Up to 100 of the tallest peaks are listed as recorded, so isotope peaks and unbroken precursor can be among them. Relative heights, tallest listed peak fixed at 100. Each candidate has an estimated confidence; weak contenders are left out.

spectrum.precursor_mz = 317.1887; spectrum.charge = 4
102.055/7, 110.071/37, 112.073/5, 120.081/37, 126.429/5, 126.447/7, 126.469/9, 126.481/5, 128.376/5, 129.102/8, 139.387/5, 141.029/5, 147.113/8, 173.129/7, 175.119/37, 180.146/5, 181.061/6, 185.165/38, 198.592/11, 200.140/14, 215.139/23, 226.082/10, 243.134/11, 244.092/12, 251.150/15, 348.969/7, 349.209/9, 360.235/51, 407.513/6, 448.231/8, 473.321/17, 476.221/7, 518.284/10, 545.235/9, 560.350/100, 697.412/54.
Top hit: VIENLHSLGKR
ID confidence: almost certain
Matched intensity: 71%
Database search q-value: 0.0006
Source protein: alpha-galactosidase (SMACR_08771, A0A8S8ZFF5)
Residues: 140-150
Neutral mass: 1264.726 Da
Peak labels:
560.350  y5
697.412  y6
360.235  y3
185.165  a2
175.119  y1
110.071  imm H
215.139  internal-IE-CO
473.321  y4
251.150  internal-LH
244.092  internal-EN
243.134  internal-IE
226.082  internal-EN-H2O
518.284  y9-H2O 2+
349.209  y6 2+
102.055  imm E

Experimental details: The specimen is from Sordaria macrospora. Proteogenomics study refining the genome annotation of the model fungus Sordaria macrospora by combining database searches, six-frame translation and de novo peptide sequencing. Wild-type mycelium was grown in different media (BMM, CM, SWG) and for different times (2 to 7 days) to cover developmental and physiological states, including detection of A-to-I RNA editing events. Experimental condition: strain: R19027 (wild type); genotype: wild type; genome: PRJNA391581; material: mycelium; time: 7 days; medium: BMM liquid medium; method: trypsin digestion, pH 8. Proteins were digested with trypsin.